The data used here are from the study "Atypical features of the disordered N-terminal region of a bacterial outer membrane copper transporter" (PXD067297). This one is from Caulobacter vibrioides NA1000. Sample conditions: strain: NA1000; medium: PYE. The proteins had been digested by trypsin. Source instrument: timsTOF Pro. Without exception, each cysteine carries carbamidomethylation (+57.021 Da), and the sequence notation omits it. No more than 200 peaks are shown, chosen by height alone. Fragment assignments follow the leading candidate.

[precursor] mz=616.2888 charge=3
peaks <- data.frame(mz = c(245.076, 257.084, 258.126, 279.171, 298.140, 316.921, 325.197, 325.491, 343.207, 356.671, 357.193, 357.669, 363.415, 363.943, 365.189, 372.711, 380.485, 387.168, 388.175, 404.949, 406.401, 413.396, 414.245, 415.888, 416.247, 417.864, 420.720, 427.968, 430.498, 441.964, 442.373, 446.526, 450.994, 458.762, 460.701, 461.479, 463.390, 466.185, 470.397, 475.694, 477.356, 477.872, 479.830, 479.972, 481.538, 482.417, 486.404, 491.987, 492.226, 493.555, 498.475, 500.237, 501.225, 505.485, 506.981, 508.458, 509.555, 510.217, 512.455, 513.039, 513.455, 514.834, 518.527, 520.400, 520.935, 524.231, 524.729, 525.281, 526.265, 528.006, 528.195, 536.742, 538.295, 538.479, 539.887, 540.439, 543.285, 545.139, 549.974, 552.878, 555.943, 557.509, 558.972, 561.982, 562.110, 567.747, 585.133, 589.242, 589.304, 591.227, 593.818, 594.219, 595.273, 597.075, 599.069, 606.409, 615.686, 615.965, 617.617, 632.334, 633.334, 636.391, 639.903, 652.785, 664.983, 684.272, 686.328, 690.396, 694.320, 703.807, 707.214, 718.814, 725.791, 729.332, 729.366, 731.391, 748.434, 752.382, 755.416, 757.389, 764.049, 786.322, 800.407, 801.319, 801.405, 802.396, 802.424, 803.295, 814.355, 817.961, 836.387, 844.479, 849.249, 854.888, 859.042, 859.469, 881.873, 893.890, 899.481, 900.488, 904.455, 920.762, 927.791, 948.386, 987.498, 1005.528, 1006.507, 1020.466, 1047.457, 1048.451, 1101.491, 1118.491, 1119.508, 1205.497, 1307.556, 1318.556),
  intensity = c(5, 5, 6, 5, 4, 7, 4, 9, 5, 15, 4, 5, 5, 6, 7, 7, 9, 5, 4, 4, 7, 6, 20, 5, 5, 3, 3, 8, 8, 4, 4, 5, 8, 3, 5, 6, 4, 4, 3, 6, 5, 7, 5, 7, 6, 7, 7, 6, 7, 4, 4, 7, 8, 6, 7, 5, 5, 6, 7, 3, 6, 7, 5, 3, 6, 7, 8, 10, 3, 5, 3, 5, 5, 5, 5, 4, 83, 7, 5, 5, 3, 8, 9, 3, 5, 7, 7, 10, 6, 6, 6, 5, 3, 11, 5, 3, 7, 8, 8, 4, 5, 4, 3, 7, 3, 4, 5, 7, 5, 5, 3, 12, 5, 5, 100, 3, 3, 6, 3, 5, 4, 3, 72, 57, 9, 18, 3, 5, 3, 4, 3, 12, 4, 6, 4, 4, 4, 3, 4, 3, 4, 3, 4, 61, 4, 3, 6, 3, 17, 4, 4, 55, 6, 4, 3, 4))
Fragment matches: 298.140 int(EAP), 325.197 y_3-H2O, 343.207 y_3, 356.671 y_6-NH3 2+, 357.193 int(VAW), 365.189 y_6 2+, 387.168 int(AWE), 414.245 y_4, 466.185 b_8-NH3 2+, 524.231 b_9 2+, 524.729 b_9 2+ iso1, 525.281 y_5-H2O, 526.265 y_5-NH3, 543.285 y_5, 589.242 b_5, 652.785 b_11 2+, 729.366 y_6, 800.407 y_7, 801.319 b_7, 801.405 y_7 iso1, 899.481 y_8, 900.488 y_8 iso1, 948.386 b_8, 1047.457 b_9, 1048.451 b_9 iso1, 1118.491 b_10
Peptide matches:
1) DRGMEPDFVAWEAPAR (prob. 0.99)
Molecular formula: C81H119N23O25S | Error: -1.2 ppm | Cleavages seen: 8 of 15 | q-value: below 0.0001 | From protein: Hypoxanthine-guanine phosphoribosyltransferase (CCNA_02297, A0A0H3CA25) | Protein's organism: Caulobacter vibrioides | Measured neutral mass: 1845.845 Da | Residues the ladder does not order: D1-E5, P6-D7, P14-R16